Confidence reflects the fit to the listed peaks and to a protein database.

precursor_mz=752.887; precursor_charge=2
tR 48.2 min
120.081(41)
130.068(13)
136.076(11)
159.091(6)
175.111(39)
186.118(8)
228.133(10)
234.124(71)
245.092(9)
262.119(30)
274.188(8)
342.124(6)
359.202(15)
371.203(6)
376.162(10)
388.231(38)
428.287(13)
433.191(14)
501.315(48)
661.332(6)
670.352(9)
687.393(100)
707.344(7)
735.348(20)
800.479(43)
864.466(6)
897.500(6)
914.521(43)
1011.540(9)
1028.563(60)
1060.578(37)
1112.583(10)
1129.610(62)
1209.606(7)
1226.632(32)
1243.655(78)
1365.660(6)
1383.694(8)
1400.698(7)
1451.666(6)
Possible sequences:
- NFNTNNLWINVR | 0.99
Modified residues: none; Matched intensity: 75%; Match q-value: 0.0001; Measured neutral mass: 1503.759 Da; Residues the ladder does not order: N1-F2, V11-R12
Explained peaks: 120.081: imm F, 159.091: imm W, 228.133: internal NL, 234.124: a_2, 245.092: b_2-NH3, 262.119: b_2, 274.188: y_2, 371.203: y_3-NH3, 376.162: b_3, 388.231: y_3, 501.315: y_4, 687.393: y_5, 800.479: y_6, 897.500: y_7-NH3, 914.521: y_7, 1011.540: y_8-NH3, 1028.563: y_8, 1112.583: y_9-NH3, 1129.610: y_9, 1226.632: y_10-NH3, 1243.655: y_10

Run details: The proteins were cleaved with trypsin.